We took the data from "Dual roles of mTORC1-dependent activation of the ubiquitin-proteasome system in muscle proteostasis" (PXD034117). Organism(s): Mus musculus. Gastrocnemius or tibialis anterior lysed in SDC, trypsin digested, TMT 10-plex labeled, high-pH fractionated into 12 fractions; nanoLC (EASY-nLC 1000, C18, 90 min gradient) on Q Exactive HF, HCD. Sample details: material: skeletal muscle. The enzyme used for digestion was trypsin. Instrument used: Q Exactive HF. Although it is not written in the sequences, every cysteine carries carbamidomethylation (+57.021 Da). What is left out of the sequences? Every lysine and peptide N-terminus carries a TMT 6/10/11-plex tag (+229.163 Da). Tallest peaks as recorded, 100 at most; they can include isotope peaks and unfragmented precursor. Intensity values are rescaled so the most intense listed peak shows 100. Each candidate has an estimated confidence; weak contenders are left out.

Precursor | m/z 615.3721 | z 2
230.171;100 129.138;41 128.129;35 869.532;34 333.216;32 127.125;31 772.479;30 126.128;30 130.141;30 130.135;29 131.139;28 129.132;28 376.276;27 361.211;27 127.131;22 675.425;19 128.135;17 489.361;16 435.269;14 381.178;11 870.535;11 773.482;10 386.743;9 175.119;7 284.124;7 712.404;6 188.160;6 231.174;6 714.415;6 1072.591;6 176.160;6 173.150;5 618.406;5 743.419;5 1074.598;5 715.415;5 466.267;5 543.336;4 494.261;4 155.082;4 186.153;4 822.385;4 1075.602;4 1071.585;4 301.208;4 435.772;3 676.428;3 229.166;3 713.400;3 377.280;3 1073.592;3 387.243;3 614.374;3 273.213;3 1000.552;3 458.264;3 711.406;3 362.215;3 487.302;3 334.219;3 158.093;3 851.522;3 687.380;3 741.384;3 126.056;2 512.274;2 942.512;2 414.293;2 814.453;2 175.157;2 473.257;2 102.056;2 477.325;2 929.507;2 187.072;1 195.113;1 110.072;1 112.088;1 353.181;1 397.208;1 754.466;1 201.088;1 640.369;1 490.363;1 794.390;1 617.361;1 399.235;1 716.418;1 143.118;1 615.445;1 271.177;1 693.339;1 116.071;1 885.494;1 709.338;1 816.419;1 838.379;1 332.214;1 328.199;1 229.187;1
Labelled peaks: y(1) +K 376.276; y(2) +I 489.361; y(3) +E 618.406; y(4) +G 675.425; y(5) +P 772.479; y(5)^2 386.743; y(6) +P 869.532; y(6)^2 435.269; b(1) +M 361.211; b(2) +P 458.264; b(5) +PGE 741.384; y(5)-H2O 754.466; y(6)-H2O 851.522; a(1) 333.216; internal PG 155.082; internal GE 187.072; internal PP 195.113; internal PGE 284.124; internal PPGE 381.178; internal PGEI 397.208; internal PPGEI 494.261; Imm-E 102.056; cleaved tag 230.171; reporter ion 126.128; reporter ion 127.125; reporter ion 127.131; reporter ion 128.129; reporter ion 128.135; reporter ion 129.132; reporter ion 129.138; reporter ion 130.135; reporter ion 130.141; reporter ion 131.139; cleaved tag iso1 231.174; a(1) iso1 334.219; b(1) iso1 362.215; y(1) iso1 377.280; y(5)^2 iso1 387.243; y(6)^2 iso1 435.772; y(2) iso1 490.363; y(4) iso1 676.428; y(5) iso1 773.482; y(6) iso1 870.535
Possible sequences: {"MPPGEIK": "confident"}
Elemental formula: C50[13C]8H98N10[15N]2O14S
Precursor mass error: +3.3 ppm
Matched intensity: 82%
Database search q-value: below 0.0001